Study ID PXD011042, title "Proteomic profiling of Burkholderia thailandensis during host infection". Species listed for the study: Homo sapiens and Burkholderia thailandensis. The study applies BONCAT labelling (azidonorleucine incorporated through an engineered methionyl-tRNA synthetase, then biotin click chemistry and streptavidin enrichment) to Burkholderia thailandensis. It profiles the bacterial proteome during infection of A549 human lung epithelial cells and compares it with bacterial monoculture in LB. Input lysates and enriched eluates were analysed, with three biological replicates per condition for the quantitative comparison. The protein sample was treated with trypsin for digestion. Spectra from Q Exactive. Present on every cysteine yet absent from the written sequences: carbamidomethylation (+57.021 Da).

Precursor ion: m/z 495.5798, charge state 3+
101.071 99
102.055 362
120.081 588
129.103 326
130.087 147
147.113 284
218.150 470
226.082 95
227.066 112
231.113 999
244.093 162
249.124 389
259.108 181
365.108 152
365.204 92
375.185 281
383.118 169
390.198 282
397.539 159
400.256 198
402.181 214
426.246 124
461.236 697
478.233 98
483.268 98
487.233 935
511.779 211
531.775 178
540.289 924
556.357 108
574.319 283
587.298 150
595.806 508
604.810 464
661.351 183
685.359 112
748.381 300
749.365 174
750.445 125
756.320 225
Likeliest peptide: EFEGGNTGHRPGVK
Est. probability: 0.99
Could also be: none close
Elemental formula: C63H97N21O21
Calculated mass: 1483.7168 Da
Matched intensity: 47%
Source protein: Glutamine synthetase (glnA, A0AAW9D4T3)
Residues: 166-179
Organism: Burkholderia thailandensis
Precursor neutral mass: 1483.718 Da
Residues whose order the peaks leave open: E1-F2, G8-H9, P11-V13
Ion assignments:
102.055	a(1)
120.081	imm. F
129.103	y(1)-H2O
130.087	y(1)-NH3
147.113	y(1)
226.082	int(EGG-H2O)
244.093	int(EGG)
249.124	a(2)
259.108	b(2)-H2O
400.256	y(4)
426.246	y(8)^2
483.268	y(9)^2
511.779	y(10)^2
531.775	y(11)-NH3^2
540.289	y(11)^2
556.357	y(5)
595.806	y(12)-H2O^2
604.810	y(12)^2
750.445	y(7)